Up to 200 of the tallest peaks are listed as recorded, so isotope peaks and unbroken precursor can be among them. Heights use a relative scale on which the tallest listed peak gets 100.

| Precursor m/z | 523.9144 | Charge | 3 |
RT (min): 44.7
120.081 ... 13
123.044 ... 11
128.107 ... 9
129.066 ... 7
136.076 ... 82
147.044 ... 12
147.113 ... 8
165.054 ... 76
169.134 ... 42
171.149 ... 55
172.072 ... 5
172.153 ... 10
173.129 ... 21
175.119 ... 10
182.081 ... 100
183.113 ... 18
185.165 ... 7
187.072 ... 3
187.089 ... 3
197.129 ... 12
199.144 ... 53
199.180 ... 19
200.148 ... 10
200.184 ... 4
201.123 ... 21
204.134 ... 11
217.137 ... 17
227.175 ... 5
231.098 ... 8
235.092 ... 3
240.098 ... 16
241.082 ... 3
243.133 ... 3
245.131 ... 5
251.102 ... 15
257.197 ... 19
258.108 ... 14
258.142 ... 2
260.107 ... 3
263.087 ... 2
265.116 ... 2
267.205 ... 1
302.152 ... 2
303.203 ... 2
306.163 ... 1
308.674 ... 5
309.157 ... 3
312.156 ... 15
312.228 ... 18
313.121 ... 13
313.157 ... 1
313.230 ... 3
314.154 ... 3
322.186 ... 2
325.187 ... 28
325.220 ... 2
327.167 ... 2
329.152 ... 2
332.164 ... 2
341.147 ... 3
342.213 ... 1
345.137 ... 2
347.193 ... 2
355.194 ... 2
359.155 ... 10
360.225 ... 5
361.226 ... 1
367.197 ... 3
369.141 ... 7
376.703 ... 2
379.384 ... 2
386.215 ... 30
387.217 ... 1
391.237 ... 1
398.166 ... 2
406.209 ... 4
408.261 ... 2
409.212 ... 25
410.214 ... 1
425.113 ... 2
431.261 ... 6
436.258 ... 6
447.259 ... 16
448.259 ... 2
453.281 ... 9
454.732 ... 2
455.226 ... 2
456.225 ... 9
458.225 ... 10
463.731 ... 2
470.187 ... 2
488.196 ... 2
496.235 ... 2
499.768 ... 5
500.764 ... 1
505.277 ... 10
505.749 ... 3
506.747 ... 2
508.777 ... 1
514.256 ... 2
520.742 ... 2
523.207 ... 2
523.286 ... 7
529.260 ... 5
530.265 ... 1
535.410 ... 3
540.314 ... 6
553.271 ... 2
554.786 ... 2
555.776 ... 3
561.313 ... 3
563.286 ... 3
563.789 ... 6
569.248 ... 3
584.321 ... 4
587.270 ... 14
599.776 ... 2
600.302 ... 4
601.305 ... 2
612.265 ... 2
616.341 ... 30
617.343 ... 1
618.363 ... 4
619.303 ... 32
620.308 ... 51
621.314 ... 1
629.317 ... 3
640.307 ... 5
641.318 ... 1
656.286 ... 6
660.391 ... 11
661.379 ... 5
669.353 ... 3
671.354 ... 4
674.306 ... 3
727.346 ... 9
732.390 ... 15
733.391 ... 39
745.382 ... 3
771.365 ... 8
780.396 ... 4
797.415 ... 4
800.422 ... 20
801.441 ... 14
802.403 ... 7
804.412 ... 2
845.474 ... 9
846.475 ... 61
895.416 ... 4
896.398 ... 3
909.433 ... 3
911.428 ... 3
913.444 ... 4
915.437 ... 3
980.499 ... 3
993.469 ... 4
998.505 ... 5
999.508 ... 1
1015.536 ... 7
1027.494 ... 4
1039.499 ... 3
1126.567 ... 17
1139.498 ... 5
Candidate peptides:
1. VTEQESKPVQMMY (0.99)
Modified residues: none | Error: -0.1 ppm | Explained intensity: 30% | Cleavages seen: 9 of 12 | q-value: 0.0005 | Source protein: Ovalbumin (SERPINB14, P01012) | Location: 201-213 | Taxon: Gallus gallus
Fragment matches:
- Imm-Y, 136.076
- a2, 173.129
- y1, 182.081
- b2-H2O, 183.113
- b2, 201.123
- b3-H2O, 312.156
- y2, 313.121
- b3-H2O isotope, 313.157
- int PVQ, 325.187
- int TEQ-H2O, 341.147
- int TEQ, 359.155
- int KPVQ, 453.281
- int PVQM, 456.225
- b4, 458.225
- int TEQE, 488.196
- b9 2+, 499.768
- b10-H2O 2+, 554.786
- b10 2+, 563.789
- b5-H2O, 569.248
- b5, 587.270
- y10-NH3 2+, 612.265
- b11-H2O 2+, 620.308
- b11 2+, 629.317
- b6-H2O, 656.286
- b6, 674.306
- b7, 802.403
- b9-H2O, 980.499
- b9, 998.505
- b9 isotope, 999.508
- b10, 1126.567

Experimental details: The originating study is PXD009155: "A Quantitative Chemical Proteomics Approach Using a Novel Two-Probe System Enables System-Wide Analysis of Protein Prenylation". The study's record names Homo sapiens and Mus musculus. The peptides come from proteins digested with trypsin. Instrument used: Q Exactive.